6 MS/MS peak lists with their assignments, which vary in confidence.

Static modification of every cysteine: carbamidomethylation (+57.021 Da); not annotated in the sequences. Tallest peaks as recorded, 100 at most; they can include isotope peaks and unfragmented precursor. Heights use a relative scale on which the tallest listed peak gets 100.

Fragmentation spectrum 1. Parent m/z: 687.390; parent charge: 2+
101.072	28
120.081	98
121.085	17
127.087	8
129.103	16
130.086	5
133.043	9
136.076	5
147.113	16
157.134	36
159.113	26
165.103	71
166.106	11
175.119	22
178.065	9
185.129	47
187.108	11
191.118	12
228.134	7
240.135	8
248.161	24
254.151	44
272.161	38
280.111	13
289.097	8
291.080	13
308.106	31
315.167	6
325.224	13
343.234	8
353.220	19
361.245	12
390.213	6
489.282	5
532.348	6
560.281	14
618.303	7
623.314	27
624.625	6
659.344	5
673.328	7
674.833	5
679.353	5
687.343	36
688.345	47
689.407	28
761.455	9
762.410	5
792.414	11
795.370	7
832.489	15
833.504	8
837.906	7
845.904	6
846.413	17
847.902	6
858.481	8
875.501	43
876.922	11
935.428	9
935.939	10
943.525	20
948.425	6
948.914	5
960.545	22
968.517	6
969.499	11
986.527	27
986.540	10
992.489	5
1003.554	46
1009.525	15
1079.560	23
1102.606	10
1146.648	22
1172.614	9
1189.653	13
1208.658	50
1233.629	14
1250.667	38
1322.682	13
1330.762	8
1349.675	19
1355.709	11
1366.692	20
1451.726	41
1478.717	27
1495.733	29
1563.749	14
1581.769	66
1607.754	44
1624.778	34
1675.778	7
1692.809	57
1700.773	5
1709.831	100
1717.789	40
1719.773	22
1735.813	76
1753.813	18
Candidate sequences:
* IASVQNTQK(carb)ITK - probable, 90%
Neutral mass: 1372.765 Da
Labelled peaks:
147.113,y1
248.161,y2
361.245,y3
532.348,y4
761.455,y6
875.501,y7
1003.554,y8
1189.653,y10
185.129,b2
272.161,b3
129.103,y1-H2O
130.086,y1-NH3
343.234,y3-H2O
858.481,y7-NH3
986.527,y8-NH3
1172.614,y10-NH3
254.151,b3-H2O
353.220,b4-H2O
157.134,a2
315.167,int. SVQ
101.072,imm. Q

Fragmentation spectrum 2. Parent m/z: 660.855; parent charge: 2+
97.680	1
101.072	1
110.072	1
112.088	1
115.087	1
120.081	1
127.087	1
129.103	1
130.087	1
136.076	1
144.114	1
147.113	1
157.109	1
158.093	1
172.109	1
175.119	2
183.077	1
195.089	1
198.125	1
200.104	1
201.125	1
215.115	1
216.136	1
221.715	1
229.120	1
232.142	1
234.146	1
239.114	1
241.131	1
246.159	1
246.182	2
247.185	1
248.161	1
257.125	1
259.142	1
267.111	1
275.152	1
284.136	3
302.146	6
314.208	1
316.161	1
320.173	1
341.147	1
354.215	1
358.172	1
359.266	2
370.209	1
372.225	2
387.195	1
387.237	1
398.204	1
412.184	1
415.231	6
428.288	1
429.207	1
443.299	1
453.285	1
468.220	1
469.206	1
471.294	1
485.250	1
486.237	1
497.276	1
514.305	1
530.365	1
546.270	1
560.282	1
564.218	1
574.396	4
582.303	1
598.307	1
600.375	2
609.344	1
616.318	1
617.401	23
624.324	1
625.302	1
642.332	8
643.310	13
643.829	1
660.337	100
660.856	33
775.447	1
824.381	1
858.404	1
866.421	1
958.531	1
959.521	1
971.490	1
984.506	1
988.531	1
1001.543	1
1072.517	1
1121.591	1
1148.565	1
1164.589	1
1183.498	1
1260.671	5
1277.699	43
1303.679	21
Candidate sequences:
* RYPEGTK(carb)LTGR - outside chance, 35%
* other - favoured, 65%
Neutral mass: 1319.695 Da
Labelled peaks:
175.119,y1
232.142,y2
775.447,y7
1001.543,y9
1164.589,y10
320.173,b2
546.270,b4
302.146,b5++
988.531,b8
157.109,y1-H2O
158.093,y1-NH3
215.115,y2-NH3
316.161,y3-NH3
984.506,y9-NH3
858.404,b7-NH3
971.490,b8-NH3
660.856,prec++
112.088,imm. R-NH3
136.076,imm. Y

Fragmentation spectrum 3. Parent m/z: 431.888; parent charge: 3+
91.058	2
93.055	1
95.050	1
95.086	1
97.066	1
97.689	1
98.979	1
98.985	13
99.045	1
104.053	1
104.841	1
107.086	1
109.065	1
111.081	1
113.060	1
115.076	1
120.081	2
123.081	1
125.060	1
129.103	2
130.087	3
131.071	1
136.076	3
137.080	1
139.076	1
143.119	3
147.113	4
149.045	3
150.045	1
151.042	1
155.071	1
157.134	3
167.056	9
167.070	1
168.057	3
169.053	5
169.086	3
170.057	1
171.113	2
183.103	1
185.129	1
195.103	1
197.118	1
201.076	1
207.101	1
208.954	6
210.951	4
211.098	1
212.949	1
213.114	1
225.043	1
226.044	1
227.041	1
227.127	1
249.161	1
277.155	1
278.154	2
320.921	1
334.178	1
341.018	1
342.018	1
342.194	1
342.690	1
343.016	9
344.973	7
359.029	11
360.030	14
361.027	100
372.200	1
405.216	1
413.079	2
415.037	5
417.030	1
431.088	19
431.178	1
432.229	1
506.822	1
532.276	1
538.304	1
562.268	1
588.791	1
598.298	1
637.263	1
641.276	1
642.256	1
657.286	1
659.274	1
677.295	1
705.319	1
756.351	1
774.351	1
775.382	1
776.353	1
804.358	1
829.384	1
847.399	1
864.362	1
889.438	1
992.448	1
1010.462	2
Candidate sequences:
* VALYGIDFLMK plus an aluminium ion in place of three protons (+23.958 Da), site not determined - uncertain, 40%
* other - uncertain, 60%
Neutral mass: 1292.642 Da
Labelled peaks:
147.113,y1
278.154,y2
538.304,y4
677.295,y5
847.399,y7
1010.462,y8
171.113,b2
756.351,b7
129.103,y1-H2O
130.087,y1-NH3
829.384,y7-H2O
992.448,y8-H2O
588.791,y10-H2O++
143.119,a2
104.053,imm. M
120.081,imm. F
136.076,imm. Y
137.080,imm. Y isotope

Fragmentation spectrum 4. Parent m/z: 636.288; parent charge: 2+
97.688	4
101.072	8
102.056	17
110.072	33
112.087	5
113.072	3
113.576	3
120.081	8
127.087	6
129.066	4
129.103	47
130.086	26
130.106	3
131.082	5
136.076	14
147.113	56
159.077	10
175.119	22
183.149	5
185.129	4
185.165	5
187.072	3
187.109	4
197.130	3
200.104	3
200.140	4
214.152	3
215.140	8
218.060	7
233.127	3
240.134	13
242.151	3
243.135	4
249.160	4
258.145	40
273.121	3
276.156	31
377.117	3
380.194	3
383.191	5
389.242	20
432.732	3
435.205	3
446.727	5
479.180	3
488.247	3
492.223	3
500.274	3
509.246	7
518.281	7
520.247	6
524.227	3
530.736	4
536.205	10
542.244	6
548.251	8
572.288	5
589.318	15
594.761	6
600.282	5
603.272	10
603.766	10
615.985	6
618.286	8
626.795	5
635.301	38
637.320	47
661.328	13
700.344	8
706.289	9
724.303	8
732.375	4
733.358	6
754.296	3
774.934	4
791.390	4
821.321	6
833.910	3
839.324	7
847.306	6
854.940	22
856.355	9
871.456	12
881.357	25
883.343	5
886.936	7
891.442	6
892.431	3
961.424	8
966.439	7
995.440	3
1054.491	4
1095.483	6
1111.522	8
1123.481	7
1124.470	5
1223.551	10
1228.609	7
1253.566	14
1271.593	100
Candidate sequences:
* ASSGLNEAEIEK plus an aluminium ion in place of three protons (+23.958 Da), site not determined - probable, 90%
From protein: Chaperone protein DnaK (dnaK, A0A156Q0I9) | Neutral mass: 1270.561 Da
Labelled peaks:
147.113,y1
276.156,y2
389.242,y3
518.281,y4
589.318,y5
856.355,y7
159.077,b2
754.296,b8
883.343,b9
129.103,y1-H2O
130.086,y1-NH3
258.145,y2-H2O
500.274,y4-H2O
572.288,y5-NH3
724.303,y6-H2O
839.324,y7-NH3
1095.483,y10-H2O
548.251,y10-H2O++
131.082,a2
102.056,imm. E
130.106,y1-H2O isotope

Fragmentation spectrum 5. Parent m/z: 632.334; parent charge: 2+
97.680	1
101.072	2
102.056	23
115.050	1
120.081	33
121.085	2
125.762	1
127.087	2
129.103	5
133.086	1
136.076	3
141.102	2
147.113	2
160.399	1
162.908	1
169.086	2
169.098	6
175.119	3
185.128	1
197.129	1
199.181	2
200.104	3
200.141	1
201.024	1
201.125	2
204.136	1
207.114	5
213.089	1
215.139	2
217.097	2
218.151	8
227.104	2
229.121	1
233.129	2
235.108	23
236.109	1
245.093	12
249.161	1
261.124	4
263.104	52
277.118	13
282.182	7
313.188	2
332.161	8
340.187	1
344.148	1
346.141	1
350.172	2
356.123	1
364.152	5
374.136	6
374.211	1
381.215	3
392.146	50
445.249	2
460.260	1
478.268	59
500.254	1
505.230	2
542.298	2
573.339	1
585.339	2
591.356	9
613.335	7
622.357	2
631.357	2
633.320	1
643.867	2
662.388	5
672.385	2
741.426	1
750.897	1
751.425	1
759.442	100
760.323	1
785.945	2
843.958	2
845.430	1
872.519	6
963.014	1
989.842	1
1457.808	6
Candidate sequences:
* (fo)-SFELPALPYAK - favoured, 75%
* S(fo)FELPALPYAK - outside chance, 10%
Neutral mass: 1262.653 Da
Labelled peaks for the first candidate:
147.113,y1
218.151,y2
381.215,y3
478.268,y4
591.356,y5
662.388,y6
759.442,y7
872.519,y8
263.104,b2
392.146,b3
505.230,b4
129.103,y1-H2O
200.141,y2-H2O
201.125,y2-NH3
460.260,y4-H2O
245.093,b2-H2O
374.136,b3-H2O
235.108,a2
364.152,a3
141.102,int. PA-CO
169.098,int. PA
185.128,int. AL
233.129,int. PY-CO
261.124,int. PY
277.118,int. FE
282.182,int. LPA
332.161,int. PYA
340.187,int. ELP
374.211,int. LPY
445.249,int. ALPY
542.298,int. PALPY
613.335,int. PALPYA
102.056,imm. E
120.081,imm. F
136.076,imm. Y
121.085,imm. F isotope
236.109,a2 isotope

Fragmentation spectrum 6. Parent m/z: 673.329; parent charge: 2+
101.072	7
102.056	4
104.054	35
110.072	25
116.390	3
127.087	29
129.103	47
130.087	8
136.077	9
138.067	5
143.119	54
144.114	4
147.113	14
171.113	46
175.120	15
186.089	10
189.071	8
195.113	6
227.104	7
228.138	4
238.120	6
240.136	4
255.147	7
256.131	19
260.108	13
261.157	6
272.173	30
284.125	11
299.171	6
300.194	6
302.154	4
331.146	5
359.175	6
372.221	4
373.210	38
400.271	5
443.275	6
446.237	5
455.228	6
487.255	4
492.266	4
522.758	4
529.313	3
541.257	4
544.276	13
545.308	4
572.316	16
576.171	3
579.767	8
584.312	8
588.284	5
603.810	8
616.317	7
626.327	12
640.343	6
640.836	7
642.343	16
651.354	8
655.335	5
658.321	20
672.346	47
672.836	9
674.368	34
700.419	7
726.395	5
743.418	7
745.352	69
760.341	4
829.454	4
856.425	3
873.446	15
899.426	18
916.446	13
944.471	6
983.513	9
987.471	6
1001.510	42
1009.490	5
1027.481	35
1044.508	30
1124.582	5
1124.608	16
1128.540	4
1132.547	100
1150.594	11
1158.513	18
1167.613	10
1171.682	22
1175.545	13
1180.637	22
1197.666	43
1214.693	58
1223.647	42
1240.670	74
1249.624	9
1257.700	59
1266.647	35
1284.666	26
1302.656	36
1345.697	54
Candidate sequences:
* AVMGAK(carb)SNGNPEK - probable, 90%
Neutral mass: 1344.643 Da
Labelled peaks:
147.113,y1
373.210,y3
487.255,y4
544.276,y5
658.321,y6
745.352,y7
916.446,y8
987.471,y9
1044.508,y10
522.758,y10++
1175.545,y11
588.284,y11++
171.113,b2
302.154,b3
359.175,b4
129.103,y1-H2O
130.087,y1-NH3
899.426,y8-NH3
1027.481,y10-NH3
1158.513,y11-NH3
579.767,y11-NH3++
143.119,a2
260.108,int. MGA
102.056,imm. E
104.054,imm. M

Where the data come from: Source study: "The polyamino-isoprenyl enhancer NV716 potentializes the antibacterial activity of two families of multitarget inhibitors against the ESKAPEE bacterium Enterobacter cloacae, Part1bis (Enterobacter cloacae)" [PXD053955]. The biological source of the sample is Enterobacter cloacae. Cells treated overnight with probe plus NV716 were bead-lysed, clicked to desthiobiotin-PEG3-azide and enriched on streptavidin. Proteins ran briefly into a NuPAGE gel and were trypsin digested. LC-MS/MS ran on a Q Exactive Plus with HCD, label-free quantification. The enzyme used for digestion was trypsin. Spectra were acquired on Q Exactive Plus. Fragment m/z values are singly charged equivalents where a charge could be assigned, and as recorded otherwise.